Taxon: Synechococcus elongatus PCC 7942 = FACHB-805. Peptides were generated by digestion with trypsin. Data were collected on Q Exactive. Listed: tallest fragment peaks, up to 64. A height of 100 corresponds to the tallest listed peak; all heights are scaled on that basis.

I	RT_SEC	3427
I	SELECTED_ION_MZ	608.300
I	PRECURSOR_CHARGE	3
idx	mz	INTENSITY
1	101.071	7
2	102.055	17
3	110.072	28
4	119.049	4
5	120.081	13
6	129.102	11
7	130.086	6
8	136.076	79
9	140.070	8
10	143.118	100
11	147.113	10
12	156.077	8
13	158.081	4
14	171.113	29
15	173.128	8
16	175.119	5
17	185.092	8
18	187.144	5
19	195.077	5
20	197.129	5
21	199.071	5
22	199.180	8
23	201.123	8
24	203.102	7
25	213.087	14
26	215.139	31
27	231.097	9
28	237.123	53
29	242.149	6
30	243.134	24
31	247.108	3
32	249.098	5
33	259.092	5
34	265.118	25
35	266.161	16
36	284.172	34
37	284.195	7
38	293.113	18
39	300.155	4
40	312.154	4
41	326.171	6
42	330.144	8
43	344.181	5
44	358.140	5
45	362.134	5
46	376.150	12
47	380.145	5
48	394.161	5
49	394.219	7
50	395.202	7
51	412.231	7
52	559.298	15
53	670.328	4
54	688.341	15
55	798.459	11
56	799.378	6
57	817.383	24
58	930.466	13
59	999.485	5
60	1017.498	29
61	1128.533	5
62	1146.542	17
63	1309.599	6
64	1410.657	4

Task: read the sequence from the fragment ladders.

The neutral mass is 1821.878 Da for the 3+ precursor at m/z 608.300.

y series | from C-terminus | start H2O + H+ (19.018):
y1 147.113: +128.095 = K
y2 284.172: +137.059 = H
y3 412.231: +128.059 = Q
y4 559.298: +147.067 = F
y5 688.341: +129.043 = E
y6 817.383: +129.042 = E
y7 930.466: +113.083 = L/I
y8 1017.498: +87.032 = S
y9 1146.542: +129.044 = E
y10 1309.599: +163.057 = Y
y11 1410.657: +101.058 = T
Step from the final y ion to the whole peptide (MH+): 412.23 = an unassigned stretch

In the b series, reading runs from the N-terminus and begins at a proton (1.007):
b2 171.113: +170.106 = tentatively A + V, or G + L/I, order unknown
b3 284.195: +113.082 = L/I

From b 284.195, y 1410.657 and the neutral mass: 129.04 = E

What the steps support is [170.106]LETYESLEEFQHK; they leave the rest open. I and L are not distinguished.

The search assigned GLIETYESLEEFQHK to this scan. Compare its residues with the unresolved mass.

The gap of 170.106 is GL, calculated 170.106.
Total: 1821.878 Da calculated, 1821.878 Da from the precursor.

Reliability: 0.99
Peak assignments: y1 +K 147.113, y2 +H 284.172, y3 +Q 412.231, y4 +F 559.298, y5 +E 688.341, y6 +E 817.383, y7 +L 930.466, y8 +S 1017.498, y9 +E 1146.542, y10 +Y 1309.599, y11 +T 1410.657, b2 +GL 171.113, b3 +I 284.195, y1-H2O 129.102, y1-NH3 130.086, y2-H2O 266.161, y3-H2O 394.219, y3-NH3 395.202, y5-H2O 670.328, y6-H2O 799.378, y8-H2O 999.485, y9-H2O 1128.533, a2 143.118, internal SL-CO 173.128, internal SL 201.123, internal ET-CO 203.102, internal ET-H2O 213.087, internal IE-CO 215.139, internal ET 231.097, internal TY-CO 237.123, internal IE 243.134, internal TY-H2O 247.108, internal EE 259.092, internal TY 265.118, internal YE 293.113, internal IET-H2O 326.171, internal IET 344.181, internal YES-H2O 362.134, internal ETY-H2O 376.150, internal YES 380.145, internal ETY 394.161, imm Q 101.071, imm E 102.055, imm H 110.072, imm F 120.081, imm Y 136.076